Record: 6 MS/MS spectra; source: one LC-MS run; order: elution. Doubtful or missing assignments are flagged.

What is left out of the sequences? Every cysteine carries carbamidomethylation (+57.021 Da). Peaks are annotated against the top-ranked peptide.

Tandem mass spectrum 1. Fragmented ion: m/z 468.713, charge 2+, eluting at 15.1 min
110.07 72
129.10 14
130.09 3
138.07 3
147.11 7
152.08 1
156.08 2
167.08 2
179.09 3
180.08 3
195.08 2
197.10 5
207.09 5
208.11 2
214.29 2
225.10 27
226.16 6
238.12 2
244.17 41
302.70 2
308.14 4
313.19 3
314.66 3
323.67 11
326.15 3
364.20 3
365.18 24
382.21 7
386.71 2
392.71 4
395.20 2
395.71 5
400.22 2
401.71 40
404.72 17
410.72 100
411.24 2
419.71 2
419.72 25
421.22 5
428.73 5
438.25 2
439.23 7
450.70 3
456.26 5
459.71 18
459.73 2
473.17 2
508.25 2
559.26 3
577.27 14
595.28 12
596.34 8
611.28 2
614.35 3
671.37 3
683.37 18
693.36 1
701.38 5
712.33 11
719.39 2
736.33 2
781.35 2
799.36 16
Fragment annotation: 147.11 is y1, 244.17 is y2, 611.28 is y5, 712.33 is y6, 799.36 is y7, 225.10 is b2, 326.15 is b3, 439.23 is b4, 129.10 is y1-H2O, 130.09 is y1-NH3, 226.16 is y2-H2O, 313.19 is y3-H3PO4, 400.22 is y4-H3PO4, 614.35 is y6-H3PO4, 701.38 is y7-H3PO4, 781.35 is y7-H2O, 207.09 is b2-H2O, 308.14 is b3-H2O, 421.22 is b4-H2O, 508.25 is b5-H2O, 595.28 is b6-H3PO4, 197.10 is a2, 411.24 is a4, 419.72 is p-H3PO4 2+, 459.71 is p-H2O 2+, 110.07 is H immonium
Suggested sequence: HSTLSS(ph)PK [90%]; alternatively HSTLS(ph)SPK [10%]
The fragments leave the site open.
Modifications: phosphorylation on S6
Elemental formula: C36H62N11O16P
Backbone bonds with an ion: 6 of 7
Precursor neutral mass: 935.411 Da

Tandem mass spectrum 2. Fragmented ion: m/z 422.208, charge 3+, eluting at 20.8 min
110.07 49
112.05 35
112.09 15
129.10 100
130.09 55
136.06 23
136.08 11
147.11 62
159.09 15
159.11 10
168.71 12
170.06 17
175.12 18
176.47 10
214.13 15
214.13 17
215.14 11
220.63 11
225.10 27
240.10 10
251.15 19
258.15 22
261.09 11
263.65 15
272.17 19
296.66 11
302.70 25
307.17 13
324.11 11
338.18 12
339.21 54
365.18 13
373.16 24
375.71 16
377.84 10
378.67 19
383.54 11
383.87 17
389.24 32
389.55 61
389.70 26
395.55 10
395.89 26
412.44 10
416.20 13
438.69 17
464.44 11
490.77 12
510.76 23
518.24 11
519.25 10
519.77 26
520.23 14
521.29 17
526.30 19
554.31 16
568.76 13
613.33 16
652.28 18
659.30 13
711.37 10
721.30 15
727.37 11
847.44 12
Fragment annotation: 147.11 is y1, 389.24 is y3, 526.30 is y4, 263.65 is y4 2+, 613.33 is y5, 307.17 is y5 2+, 727.37 is y6, 324.11 is b2, 652.28 is b5, 438.69 is b7 2+, 129.10 is y1-H2O, 130.09 is y1-NH3, 258.15 is y2-H2O, 339.21 is b3-H3PO4, 520.23 is b4-H2O, 220.63 is b4-H3PO4 2+, 554.31 is b5-H3PO4, 721.30 is b6-H2O, 389.70 is b7-H3PO4 2+, 510.76 is b9-H3PO4 2+, 389.55 is p-H3PO4 3+, 416.20 is p-H2O 3+, 215.14 is int. LT, 225.10 is int. SH, 251.15 is int. HL, 338.18 is int. SHL, 110.07 is H immonium, 112.09 is R-NH3 immonium
Suggested sequence: RS(ph)LTNSHLEK [99%]
Modifications: phosphorylation on S2
Elemental formula: C49H86N17O20P
Backbone bonds with an ion: 6 of 9
Precursor neutral mass: 1263.602 Da

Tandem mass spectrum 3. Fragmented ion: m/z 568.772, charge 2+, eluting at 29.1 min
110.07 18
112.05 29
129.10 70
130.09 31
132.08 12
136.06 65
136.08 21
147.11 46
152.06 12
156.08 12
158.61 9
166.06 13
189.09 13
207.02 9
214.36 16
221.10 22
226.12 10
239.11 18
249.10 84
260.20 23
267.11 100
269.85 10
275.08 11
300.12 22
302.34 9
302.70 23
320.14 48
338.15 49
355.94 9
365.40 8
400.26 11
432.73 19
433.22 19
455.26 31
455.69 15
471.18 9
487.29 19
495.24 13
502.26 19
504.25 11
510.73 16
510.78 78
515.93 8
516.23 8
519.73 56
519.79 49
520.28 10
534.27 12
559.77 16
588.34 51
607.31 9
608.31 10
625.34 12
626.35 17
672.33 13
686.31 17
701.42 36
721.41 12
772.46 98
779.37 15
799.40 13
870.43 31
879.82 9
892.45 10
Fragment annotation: 147.11 is y1, 260.20 is y2, 686.31 is y6, 799.40 is y7, 870.43 is y8, 504.25 is y9 2+, 267.11 is b2, 338.15 is b3, 129.10 is y1-H2O, 130.09 is y1-NH3, 400.26 is y4-H2O, 487.29 is y5-H3PO4, 588.34 is y6-H3PO4, 701.42 is y7-H3PO4, 772.46 is y8-H3PO4, 455.26 is y9-H3PO4 2+, 495.24 is y9-H2O 2+, 249.10 is b2-H2O, 320.14 is b3-H2O, 433.22 is b4-H2O, 534.27 is b5-H2O, 779.37 is b8-H3PO4, 892.45 is b9-H3PO4, 239.11 is a2, 519.79 is p-H3PO4 2+, 559.77 is p-H2O 2+, 110.07 is H immonium
Suggested sequence: EHALTS(ph)GTIK [50%]; alternatively EHALTSGT(ph)IK [45%]
The fragments leave the site open.
Precursor neutral mass: 1135.529 Da

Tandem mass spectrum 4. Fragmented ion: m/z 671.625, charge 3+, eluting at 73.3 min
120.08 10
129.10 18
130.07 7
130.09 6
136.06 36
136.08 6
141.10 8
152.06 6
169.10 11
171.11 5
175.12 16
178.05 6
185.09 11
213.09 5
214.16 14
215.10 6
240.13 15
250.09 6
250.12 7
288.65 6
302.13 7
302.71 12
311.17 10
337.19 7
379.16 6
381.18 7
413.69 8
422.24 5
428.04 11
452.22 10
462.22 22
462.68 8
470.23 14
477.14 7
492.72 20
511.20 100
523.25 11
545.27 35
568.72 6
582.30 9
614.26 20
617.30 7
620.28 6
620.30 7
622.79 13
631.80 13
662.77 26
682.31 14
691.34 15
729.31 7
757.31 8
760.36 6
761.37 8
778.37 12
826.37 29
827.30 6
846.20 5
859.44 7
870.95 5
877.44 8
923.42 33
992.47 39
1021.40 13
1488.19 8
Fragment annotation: 175.12 is y1, 545.27 is y5, 827.30 is y7, 462.68 is y8 2+, 1021.40 is y9, 511.20 is y9 2+, 568.72 is y10 2+, 169.10 is b2, 240.13 is b3, 311.17 is b4, 523.25 is b6, 620.30 is b7, 691.34 is b8, 778.37 is b9, 877.44 is b10, 992.47 is b11, 729.31 is y7-H3PO4, 826.37 is y8-H3PO4, 413.69 is y8-H3PO4 2+, 923.42 is y9-H3PO4, 462.22 is y9-H3PO4 2+, 760.36 is b9-H2O, 859.44 is b10-H2O, 141.10 is a2, 185.09 is int. PS, 213.09 is int. PD, 215.10 is int. VD, 302.13 is int. SVD, 337.19 is int. PAAP, 381.18 is int. APDP, 452.22 is int. PAAPD, 470.23 is int. PASVD, 477.14 is int. DPPS(ph)
Suggested sequence: APAAPDPASVDPPS(ph)DPSADR [98%]
Modifications: phosphorylation on S14
Elemental formula: C81H126N23O35P
Backbone bonds with an ion: 13 of 19
Precursor neutral mass: 2011.853 Da

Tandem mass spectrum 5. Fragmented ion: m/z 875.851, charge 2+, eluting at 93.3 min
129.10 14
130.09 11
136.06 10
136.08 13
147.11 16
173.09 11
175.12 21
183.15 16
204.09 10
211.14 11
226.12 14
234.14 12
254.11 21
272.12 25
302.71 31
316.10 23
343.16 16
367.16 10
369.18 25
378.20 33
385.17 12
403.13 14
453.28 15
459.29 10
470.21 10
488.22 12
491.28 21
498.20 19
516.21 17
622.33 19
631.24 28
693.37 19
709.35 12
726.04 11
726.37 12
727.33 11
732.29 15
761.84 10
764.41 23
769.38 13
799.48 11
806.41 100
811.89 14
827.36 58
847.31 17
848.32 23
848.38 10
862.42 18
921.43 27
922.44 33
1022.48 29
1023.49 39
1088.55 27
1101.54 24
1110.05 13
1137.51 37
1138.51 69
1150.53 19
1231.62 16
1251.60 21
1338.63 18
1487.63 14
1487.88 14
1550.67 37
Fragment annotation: 147.11 is y1, 234.14 is y2, 378.20 is y4, 491.28 is y5, 622.33 is y6, 709.35 is y7, 806.41 is y8, 921.43 is y9, 1022.48 is y10, 1137.51 is y11, 129.10 is y1-H2O, 130.09 is y1-NH3, 316.10 is b3-H2O, 403.13 is b4-H3PO4, 516.21 is b5-H3PO4, 631.24 is b6-H3PO4, 732.29 is b7-H3PO4, 847.31 is b8-H3PO4
Suggested sequence: MSDS(ph)LDTDPSMLGSSK [50%]; alternatively MS(ph)DSLDTDPSMLGSSK [45%]
The fragments leave the site open.
Precursor neutral mass: 1749.687 Da

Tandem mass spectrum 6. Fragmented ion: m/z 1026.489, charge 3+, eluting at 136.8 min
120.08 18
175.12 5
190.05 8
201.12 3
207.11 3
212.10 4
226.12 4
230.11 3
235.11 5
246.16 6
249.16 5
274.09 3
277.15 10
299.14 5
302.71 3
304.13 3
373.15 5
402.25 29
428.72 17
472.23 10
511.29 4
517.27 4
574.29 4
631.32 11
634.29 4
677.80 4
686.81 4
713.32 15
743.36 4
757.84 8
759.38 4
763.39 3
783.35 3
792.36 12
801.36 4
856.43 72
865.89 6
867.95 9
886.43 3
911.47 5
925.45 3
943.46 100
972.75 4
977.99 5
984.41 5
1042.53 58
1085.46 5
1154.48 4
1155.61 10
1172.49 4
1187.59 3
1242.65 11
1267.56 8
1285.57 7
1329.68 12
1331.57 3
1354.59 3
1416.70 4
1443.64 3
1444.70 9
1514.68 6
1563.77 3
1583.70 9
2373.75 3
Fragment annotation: 175.12 is y1, 246.16 is y2, 402.25 is y4, 517.27 is y5, 574.29 is y6, 631.32 is y7, 759.38 is y8, 856.43 is y9, 428.72 is y9 2+, 943.46 is y10, 472.23 is y10 2+, 1042.53 is y11, 1155.61 is y12, 1242.65 is y13, 1329.68 is y14, 1563.77 is y16, 277.15 is b2, 984.41 is b8, 1085.46 is b9, 1172.49 is b10, 1285.57 is b11, 1443.64 is b13, 1514.68 is b14, 925.45 is y10-H2O, 886.43 is b8-H3PO4, 1154.48 is b10-H2O, 1187.59 is b11-H3PO4, 1267.56 is b11-H2O, 1354.59 is b12-H2O, 1416.70 is b14-H3PO4, 1583.70 is b15-H2O, 249.16 is a2, 201.12 is int. SI, 207.11 is int. SF-CO, 212.10 is int. SAA-H2O, 226.12 is int. PQ, 230.11 is int. SAA, 235.11 is int. SF, 120.08 is F immonium
Suggested sequence: IYIDS(ph)PTNTSISAASFSSLVSPQGGDGVAR [95%]
Modifications: phosphorylation on S5
Elemental formula: C129H206N35O50P
Backbone bonds with an ion: 20 of 29
Precursor neutral mass: 3076.445 Da

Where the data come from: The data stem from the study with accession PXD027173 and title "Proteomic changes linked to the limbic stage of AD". Sample origin: Homo sapiens. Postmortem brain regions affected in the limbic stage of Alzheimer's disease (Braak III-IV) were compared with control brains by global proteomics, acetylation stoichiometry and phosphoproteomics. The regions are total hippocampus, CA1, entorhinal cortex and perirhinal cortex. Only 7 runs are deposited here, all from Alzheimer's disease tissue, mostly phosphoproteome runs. Conditions of this sample: material: brain tissue, hippocampal formation; clinical group: Alzheimer's disease (Braak stage III-IV); extract: Fe(III)-IMAC phosphopeptide enrichment. The digestion used trypsin. Fragmentation was carried out by HCD, with Q Exactive HF as the instrument.